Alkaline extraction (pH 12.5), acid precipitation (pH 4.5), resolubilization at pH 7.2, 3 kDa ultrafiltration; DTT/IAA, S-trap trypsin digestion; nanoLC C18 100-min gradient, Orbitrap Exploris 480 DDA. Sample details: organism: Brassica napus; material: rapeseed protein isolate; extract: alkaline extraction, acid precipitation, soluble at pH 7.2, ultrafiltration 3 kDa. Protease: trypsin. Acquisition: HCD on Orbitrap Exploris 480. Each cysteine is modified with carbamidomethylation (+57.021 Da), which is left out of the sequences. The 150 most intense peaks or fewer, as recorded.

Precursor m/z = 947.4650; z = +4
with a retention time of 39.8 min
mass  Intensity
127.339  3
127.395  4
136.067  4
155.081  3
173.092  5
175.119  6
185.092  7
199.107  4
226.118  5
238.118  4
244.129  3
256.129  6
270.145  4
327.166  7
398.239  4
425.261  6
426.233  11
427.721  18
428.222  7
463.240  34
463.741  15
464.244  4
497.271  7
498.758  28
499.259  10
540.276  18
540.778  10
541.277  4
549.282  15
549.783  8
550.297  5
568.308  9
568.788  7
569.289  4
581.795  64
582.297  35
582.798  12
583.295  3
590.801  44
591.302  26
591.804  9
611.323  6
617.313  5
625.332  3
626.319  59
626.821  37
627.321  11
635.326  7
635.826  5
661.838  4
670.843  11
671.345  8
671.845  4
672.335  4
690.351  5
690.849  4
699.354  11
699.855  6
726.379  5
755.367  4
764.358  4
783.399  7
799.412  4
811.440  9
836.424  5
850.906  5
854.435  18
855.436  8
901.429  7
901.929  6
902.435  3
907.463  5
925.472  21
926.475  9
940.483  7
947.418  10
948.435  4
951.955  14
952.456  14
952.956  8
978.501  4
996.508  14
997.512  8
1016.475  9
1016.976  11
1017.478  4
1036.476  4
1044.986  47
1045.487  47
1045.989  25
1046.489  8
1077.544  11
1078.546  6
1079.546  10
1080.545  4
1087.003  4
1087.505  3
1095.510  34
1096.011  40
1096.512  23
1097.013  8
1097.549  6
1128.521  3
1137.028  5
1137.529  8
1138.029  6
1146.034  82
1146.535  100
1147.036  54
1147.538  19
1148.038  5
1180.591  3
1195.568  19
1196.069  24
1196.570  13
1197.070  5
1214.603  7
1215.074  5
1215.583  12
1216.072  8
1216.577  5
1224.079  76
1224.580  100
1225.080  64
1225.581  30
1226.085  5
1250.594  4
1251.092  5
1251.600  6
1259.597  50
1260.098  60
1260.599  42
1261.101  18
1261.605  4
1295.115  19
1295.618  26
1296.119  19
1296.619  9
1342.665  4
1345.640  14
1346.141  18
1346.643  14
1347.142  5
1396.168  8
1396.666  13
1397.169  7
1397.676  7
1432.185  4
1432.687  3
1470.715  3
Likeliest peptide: PTAGVAAGTGAAATTAAGVTTGETTTEQQHHESLGEHLR
Confidence in the match: uncertain
Close rivals: TPAGVAAGTGAAATTAAGVTTGETTTEQQHHESLGEHLR (outside chance)
Two adjacent residues could be the other way round.
Measured neutral mass: 3785.831 Da
Peak identities (best match):
| m/z | ion |
|---|---|
| 175.119 | y1 |
| 425.261 | y3 |
| 611.323 | y5 |
| 811.440 | y7 |
| 940.483 | y8 |
| 1077.544 | y9 |
| 1214.603 | y10 |
| 1342.665 | y11 |
| 1470.715 | y12 |
| 850.906 | y14^2 |
| 901.429 | y15^2 |
| 951.955 | y16^2 |
| 1016.475 | y17^2 |
| 1044.986 | y18^2 |
| 1095.510 | y19^2 |
| 1146.034 | y20^2 |
| 764.358 | y20^3 |
| 1195.568 | y21^2 |
| 1224.079 | y22^2 |
| 1259.597 | y23^2 |
| 1295.115 | y24^2 |
| 1345.640 | y25^2 |
| 1396.168 | y26^2 |
| 199.107 | b2 |
| 270.145 | b3 |
| 327.166 | b4 |
| 426.233 | b5 |
| 497.271 | b6 |
| 568.308 | b7 |
| 625.332 | b8 |
| 726.379 | b9 |
| 783.399 | b10 |
| 854.435 | b11 |
| 925.472 | b12 |
| 996.508 | b13 |
| 1097.549 | b14 |
| 1137.028 | y20-18^2 |
| 1137.529 | y20-17^2 |
| 1215.074 | y22-18^2 |
| 1250.594 | y23-18^2 |
| 550.297 | b7-18 |
| 836.424 | b11-18 |
| 907.463 | b12-18 |
| 978.501 | b13-18 |
| 1079.546 | b14-18 |
| 1180.591 | b15-18 |
| 398.239 | a5 |
| 155.081 | internal TA-18 |
| 173.092 | internal TA |
| 226.118 | internal AAT-18 |
| 244.129 | internal AAT |
| 855.436 | b11 iso1 |
| 901.929 | y15^2 iso1 |
| 902.435 | y15^2 iso2 |
| 926.475 | b12 iso1 |
| 952.456 | y16^2 iso1 |
| 952.956 | y16^2 iso2 |
| 997.512 | b13 iso1 |
| 1016.976 | y17^2 iso1 |
| 1017.478 | y17^2 iso2 |
| 1045.487 | y18^2 iso1 |
| 1045.989 | y18^2 iso2 |
| 1046.489 | y18^2 iso3 |
| 1078.546 | y9 iso1 |
| 1080.545 | b14-18 iso1 |
| 1096.011 | y19^2 iso1 |
| 1096.512 | y19^2 iso2 |
| 1097.013 | y19^2 iso3 |
| 1138.029 | y20-17^2 iso1 |
| 1146.535 | y20^2 iso1 |
| 1147.036 | y20^2 iso2 |
| 1147.538 | y20^2 iso3 |
| 1196.069 | y21^2 iso1 |
| 1196.570 | y21^2 iso2 |
| 1197.070 | y21^2 iso3 |
| 1215.583 | y22-18^2 iso1 |
| 1224.580 | y22^2 iso1 |
| 1225.080 | y22^2 iso2 |
| 1225.581 | y22^2 iso3 |
| 1251.092 | y23-18^2 iso1 |
| 1251.600 | y23-18^2 iso2 |
| 1260.098 | y23^2 iso1 |
| 1260.599 | y23^2 iso2 |
| 1261.101 | y23^2 iso3 |
| 1295.618 | y24^2 iso1 |
| 1296.119 | y24^2 iso2 |
| 1296.619 | y24^2 iso3 |
| 1346.141 | y25^2 iso1 |
| 1346.643 | y25^2 iso2 |
| 1347.142 | y25^2 iso3 |
| 1396.666 | y26^2 iso1 |
| 1397.169 | y26^2 iso2 |
| 1397.676 | y26^2 iso3 |